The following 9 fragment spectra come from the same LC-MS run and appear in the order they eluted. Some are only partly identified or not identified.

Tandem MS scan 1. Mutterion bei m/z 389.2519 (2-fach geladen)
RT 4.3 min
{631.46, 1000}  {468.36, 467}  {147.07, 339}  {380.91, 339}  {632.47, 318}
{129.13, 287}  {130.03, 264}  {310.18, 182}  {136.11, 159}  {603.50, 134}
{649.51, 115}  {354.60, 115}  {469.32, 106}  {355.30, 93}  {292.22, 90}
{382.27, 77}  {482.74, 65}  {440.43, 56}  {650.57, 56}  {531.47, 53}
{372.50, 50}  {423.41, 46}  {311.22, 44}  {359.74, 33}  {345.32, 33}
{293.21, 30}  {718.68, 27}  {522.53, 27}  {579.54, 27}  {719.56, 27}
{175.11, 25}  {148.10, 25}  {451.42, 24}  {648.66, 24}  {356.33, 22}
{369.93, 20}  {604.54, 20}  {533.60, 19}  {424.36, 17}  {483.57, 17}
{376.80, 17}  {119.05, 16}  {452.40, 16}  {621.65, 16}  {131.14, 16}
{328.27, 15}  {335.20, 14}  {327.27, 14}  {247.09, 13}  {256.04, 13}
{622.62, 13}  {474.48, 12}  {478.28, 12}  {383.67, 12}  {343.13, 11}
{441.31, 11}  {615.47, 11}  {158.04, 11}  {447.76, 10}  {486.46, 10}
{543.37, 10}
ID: none found

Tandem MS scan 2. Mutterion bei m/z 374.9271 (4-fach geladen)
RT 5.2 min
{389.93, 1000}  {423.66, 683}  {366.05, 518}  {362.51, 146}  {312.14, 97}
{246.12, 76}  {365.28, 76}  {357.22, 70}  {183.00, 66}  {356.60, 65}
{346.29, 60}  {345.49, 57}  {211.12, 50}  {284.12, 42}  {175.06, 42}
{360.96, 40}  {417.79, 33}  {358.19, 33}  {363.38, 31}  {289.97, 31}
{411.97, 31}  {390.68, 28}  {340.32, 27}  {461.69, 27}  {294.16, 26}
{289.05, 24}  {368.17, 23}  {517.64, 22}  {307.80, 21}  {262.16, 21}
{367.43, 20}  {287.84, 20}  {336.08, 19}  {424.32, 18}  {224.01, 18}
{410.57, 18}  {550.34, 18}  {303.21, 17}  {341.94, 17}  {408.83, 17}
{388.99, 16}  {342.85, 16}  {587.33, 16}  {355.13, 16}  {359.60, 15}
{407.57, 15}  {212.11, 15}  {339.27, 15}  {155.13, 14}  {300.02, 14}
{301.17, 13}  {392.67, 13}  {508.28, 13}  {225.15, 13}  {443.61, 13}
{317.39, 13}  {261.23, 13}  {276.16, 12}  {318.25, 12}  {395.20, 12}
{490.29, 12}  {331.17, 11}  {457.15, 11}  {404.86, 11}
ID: no reliable match

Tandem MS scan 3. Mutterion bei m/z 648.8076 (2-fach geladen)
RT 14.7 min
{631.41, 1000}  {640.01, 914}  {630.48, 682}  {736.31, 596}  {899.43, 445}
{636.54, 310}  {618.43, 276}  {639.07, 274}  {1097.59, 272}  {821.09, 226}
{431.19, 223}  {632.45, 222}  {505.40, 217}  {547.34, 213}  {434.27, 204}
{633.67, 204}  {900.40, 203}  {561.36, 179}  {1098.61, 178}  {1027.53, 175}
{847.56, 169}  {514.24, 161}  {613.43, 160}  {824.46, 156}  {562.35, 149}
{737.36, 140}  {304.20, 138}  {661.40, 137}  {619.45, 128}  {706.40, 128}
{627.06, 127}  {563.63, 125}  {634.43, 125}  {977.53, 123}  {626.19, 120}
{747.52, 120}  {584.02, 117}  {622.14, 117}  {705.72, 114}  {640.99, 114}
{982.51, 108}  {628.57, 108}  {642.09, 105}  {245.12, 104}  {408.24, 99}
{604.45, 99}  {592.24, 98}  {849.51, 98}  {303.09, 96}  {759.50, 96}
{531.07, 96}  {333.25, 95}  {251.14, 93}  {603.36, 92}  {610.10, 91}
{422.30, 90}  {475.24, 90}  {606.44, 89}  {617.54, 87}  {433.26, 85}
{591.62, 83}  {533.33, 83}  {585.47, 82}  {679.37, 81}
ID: LGVQYSSEEER
ID confidence: 90%
Modified residues: none; Explained intensity: 34%
Annotation: 631.41 b6-NH3 or y5-H2O, 640.01 precursor-H2O++, 736.31 y6, 899.43 y7, 900.40 y7 isotope, 561.36 b5, 1027.53 y8, 514.24 y8++, 737.36 y6 isotope, 304.20 y2, 433.26 y3

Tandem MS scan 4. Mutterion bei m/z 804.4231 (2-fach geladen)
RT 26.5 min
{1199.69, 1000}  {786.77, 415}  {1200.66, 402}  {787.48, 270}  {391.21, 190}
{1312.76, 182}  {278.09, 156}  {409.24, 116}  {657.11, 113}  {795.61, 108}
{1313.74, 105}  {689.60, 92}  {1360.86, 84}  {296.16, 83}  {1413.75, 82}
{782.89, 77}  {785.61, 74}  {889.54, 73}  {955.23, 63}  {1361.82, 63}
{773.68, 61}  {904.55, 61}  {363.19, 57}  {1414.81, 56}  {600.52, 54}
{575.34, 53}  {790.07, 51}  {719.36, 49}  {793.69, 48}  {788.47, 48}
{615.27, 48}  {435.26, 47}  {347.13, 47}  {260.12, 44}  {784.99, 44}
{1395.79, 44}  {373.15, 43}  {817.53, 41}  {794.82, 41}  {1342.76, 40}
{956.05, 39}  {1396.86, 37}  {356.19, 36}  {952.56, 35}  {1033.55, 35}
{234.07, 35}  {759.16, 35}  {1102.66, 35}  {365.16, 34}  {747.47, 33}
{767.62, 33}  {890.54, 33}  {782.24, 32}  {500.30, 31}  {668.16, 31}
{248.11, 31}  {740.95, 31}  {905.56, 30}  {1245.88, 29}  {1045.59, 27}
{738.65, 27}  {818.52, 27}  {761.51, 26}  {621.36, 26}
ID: unknown

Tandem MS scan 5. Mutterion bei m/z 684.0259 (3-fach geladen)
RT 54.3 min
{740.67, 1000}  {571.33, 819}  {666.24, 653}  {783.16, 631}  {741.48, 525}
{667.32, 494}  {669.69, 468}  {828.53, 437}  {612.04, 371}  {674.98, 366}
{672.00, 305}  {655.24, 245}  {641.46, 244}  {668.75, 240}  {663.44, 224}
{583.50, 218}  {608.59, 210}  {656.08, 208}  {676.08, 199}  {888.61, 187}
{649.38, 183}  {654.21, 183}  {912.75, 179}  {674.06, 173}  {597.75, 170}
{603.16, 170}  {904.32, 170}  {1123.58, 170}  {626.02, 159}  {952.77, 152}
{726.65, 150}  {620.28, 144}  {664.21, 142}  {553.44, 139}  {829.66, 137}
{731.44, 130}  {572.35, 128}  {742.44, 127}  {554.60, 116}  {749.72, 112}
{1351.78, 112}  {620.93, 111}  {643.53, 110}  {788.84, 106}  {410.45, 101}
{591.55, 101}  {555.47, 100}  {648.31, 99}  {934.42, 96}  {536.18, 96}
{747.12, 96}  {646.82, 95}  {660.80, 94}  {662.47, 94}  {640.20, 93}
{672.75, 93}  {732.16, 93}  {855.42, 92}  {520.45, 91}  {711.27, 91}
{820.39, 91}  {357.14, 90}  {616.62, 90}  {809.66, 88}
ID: KTTMENFLSAVSGIPQAQK
ID confidence: 90%
Modified residues: none; Explained intensity: 33%
Annotation: 740.67 b14++, 571.33 y5, 828.53 y8, 612.04 b11++, 674.98 b13-H2O++, 655.24 b12++, 888.61 b17++, 1123.58 b10, 952.77 b18++ or y18-H2O++, 553.44 b10-H2O++ or y5-H2O, 829.66 y8 isotope, 731.44 b14-H2O++, 572.35 y5 isotope, 788.84 b15++

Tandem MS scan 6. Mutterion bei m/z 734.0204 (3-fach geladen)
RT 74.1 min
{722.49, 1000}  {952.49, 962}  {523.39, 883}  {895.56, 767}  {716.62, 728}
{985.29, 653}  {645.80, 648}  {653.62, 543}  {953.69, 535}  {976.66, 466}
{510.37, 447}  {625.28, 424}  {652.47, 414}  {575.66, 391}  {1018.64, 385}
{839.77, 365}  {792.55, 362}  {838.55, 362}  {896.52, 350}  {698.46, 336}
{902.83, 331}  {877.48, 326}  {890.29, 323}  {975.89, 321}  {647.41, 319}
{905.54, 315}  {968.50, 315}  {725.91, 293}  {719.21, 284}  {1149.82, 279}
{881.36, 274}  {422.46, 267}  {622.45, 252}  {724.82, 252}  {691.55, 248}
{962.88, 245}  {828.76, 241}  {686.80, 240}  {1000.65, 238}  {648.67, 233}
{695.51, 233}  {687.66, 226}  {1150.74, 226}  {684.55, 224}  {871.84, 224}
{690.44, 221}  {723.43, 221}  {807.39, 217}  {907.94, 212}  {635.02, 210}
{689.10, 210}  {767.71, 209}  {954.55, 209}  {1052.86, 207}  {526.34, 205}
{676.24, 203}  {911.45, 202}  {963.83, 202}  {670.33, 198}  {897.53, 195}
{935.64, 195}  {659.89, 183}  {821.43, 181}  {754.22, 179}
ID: no peptide assigned

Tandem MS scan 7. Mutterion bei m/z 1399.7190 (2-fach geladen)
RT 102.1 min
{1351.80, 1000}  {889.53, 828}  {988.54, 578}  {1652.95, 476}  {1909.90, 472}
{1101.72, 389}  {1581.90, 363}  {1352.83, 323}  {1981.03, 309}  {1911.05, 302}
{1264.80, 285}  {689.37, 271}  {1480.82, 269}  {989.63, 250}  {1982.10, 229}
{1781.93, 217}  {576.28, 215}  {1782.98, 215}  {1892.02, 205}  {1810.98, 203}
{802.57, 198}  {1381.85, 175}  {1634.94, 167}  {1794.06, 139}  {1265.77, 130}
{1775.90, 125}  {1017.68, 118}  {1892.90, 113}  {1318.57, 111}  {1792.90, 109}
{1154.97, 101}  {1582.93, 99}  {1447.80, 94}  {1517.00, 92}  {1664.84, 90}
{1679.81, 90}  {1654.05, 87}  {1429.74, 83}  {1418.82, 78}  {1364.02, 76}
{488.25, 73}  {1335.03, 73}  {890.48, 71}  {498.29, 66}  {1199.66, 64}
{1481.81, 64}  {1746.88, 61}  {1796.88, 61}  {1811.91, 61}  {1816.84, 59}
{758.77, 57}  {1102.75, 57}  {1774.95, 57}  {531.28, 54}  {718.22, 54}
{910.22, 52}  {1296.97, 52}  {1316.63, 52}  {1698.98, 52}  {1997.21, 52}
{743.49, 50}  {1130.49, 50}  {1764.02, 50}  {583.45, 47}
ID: none found

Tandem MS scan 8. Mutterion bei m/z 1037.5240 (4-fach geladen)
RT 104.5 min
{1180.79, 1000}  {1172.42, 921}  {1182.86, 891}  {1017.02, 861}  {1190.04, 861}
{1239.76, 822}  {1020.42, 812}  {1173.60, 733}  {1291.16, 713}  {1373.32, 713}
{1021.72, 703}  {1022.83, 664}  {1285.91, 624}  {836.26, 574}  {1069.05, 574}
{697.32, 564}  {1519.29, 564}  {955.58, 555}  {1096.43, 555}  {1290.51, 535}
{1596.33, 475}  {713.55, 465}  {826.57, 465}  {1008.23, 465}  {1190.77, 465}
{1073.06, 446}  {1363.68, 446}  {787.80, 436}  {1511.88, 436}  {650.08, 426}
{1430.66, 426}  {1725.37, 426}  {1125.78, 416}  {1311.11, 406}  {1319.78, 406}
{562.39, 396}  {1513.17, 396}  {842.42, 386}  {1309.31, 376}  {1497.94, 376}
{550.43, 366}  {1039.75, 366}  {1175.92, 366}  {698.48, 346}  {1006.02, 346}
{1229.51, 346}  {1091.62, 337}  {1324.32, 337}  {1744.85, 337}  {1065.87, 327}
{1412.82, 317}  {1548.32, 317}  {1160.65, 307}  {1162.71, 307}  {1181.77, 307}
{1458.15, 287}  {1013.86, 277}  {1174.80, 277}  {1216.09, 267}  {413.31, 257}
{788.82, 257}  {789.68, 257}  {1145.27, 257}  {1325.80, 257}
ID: no peptide assigned

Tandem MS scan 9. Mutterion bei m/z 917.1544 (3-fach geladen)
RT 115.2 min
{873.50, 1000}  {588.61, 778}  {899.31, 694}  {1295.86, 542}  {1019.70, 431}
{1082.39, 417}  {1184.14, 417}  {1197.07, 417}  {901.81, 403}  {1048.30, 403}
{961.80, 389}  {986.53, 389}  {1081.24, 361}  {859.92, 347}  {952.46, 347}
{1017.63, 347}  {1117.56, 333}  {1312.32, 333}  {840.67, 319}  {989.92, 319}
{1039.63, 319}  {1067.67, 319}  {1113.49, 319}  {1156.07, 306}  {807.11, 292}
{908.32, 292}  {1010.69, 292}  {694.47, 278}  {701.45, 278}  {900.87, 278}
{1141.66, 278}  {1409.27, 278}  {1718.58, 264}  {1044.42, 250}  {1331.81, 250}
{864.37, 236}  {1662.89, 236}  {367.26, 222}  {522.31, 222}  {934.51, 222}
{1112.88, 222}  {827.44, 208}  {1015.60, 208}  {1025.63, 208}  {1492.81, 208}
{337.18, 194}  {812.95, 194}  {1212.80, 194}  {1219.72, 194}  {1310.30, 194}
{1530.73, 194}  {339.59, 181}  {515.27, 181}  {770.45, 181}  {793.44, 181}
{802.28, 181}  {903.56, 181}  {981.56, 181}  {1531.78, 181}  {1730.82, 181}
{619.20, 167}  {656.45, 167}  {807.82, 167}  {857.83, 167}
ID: VWALWNEGNLFSLSLAQLQGFLSR
ID confidence: 35%
Annotation: 899.31 b7, 1019.70 y9, 1197.07 y21++, 901.81 b16++, 840.67 y15++, 1662.89 y15-NH3, 522.31 y4, 1219.72 y11, 1530.73 b13, 770.45 b6, 981.56 y18-H2O++, 1531.78 b13 isotope, 1730.82 b15, 656.45 b5

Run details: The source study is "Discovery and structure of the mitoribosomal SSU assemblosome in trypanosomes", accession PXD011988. Sample species: Trypanosoma brucei brucei TREU927. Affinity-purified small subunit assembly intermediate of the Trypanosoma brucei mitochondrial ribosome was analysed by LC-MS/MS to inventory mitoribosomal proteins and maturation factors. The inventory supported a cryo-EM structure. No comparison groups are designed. Conditions of this sample: strain: TREU927; material: affinity-purified mitoribosomal small subunit assembly intermediate. Enzyme used for proteolysis: trypsin. Note that the instrument was LTQ Orbitrap Elite. Fragment tolerance: 0.5 m/z.